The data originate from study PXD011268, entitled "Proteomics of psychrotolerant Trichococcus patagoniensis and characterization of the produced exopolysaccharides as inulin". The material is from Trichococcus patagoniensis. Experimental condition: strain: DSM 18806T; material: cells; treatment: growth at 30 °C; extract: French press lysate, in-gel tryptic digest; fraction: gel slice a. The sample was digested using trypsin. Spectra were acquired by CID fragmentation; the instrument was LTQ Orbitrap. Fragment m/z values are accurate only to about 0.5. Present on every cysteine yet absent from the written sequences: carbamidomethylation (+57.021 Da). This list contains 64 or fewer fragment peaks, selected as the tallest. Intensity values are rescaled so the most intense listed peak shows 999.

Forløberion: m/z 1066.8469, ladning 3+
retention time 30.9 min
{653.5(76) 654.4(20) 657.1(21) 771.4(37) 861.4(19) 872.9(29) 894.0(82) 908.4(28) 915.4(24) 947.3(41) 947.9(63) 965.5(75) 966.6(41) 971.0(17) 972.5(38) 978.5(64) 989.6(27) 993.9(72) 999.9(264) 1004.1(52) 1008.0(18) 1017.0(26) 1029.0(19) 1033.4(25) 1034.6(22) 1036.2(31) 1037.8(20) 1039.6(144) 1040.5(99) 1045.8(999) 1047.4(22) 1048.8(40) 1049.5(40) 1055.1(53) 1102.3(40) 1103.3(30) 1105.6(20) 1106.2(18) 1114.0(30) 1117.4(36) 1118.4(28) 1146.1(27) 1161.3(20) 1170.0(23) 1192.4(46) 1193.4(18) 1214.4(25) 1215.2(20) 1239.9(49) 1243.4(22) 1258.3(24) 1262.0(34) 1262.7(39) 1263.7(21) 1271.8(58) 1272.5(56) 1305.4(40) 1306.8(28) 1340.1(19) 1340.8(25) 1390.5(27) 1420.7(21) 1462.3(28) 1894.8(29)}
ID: SDSTEHGFQLCKQM(ox)LDLGGLGHSASLHTR - 0.99
PTMs: oxidation on M14; Monoisotopic mass: 3197.4982 Da; Matched intensity: 25%; Bonds covered: 11 of 28; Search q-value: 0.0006; Protein match: Aldehyde-alcohol dehydrogenase (C8U37_1337, A0A2T5I843); Residues: 360-388; Precursor neutral mass: 3197.519 Da; Order not shown by the fragments: S1-D2, S3-E5, G7-L10, C11-K12, Q13-L15, D16-L17, G18-L20, S23-H27, T28-R29
Identified fragments: 657.1 (b6) | 771.4 (y7) | 894.0 (y24+++) | 908.4 (y8) | 965.5 (y9) | 966.6 (y9 13C) | 999.9 (y27+++) | 1004.1 (b17++) | 1048.8 (y19++) | 1102.3 (b10) | 1103.3 (b10 13C) | 1146.1 (b21++) | 1192.4 (y12) | 1193.4 (y12 13C) | 1214.4 (b22++) | 1390.5 (b12) | 1420.7 (y14) | 1462.3 (b27++)